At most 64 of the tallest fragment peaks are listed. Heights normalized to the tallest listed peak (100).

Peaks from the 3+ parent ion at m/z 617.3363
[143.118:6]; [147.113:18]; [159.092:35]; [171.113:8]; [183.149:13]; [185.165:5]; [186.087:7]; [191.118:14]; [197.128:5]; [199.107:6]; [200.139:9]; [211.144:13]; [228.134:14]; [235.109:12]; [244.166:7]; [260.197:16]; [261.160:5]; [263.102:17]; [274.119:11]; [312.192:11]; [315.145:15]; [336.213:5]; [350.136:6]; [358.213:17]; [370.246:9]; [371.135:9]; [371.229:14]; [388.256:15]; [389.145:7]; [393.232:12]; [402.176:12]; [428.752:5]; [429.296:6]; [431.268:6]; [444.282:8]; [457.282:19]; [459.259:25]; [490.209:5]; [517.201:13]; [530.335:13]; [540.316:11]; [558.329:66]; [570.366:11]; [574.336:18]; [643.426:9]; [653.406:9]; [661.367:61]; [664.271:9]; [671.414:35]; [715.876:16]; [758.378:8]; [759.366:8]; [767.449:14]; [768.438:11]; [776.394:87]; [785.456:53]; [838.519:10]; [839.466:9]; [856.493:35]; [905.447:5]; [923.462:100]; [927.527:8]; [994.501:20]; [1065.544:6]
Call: TPLFVINAAFDSWQIK (prob. 98%)
Mods: none; Chemical formula: C89H132N20O23; Theoretical neutral mass: 1848.9774 Da; Mass error: +5.2 ppm; Explained intensity: 87%; Order taken from the database: T1-P2
Peak annotations:
mz,ion
147.11,y1
159.09,immonium W
171.11,a2
183.15,int. PL-CO
186.09,int. NA
199.11,b2
200.14,int. IN-CO
211.14,int. PL
228.13,int. IN
235.11,int. FD-CO
260.20,y2
261.16,int. LF
263.10,int. FD
274.12,int. SW
312.19,b3
315.15,int. WQ
350.14,int. FDS
358.21,int. PLF
370.25,y3-H2O
371.14,int. DSW-H2O
371.23,y3-NH3
388.26,y3
389.15,int. DSW
402.18,int. SWQ
431.27,a4
457.28,int. PLFV
459.26,b4
517.20,int. DSWQ
530.34,a5
540.32,b5-H2O
558.33,b5
570.37,int. PLFVI
574.34,y4
653.41,b6-H2O
661.37,y5
671.41,b6
758.38,y6-H2O
759.37,y6-NH3
767.45,b7-H2O
776.39,y6
785.46,b7
839.47,b8-NH3
856.49,b8
905.45,y7-H2O
923.46,y7
927.53,b9
994.50,y8
1065.54,y9

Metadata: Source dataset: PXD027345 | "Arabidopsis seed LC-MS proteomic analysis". The sample derives from Arabidopsis thaliana. Conditions of this sample: strain: Columbia-0; material: germinating seeds; genotype: wild type; extract: total protein, chloroform/methanol precipitation, tryptic digest. Digest: trypsin. Mass spectrometer: Q Exactive HF. Fragmentation method: HCD.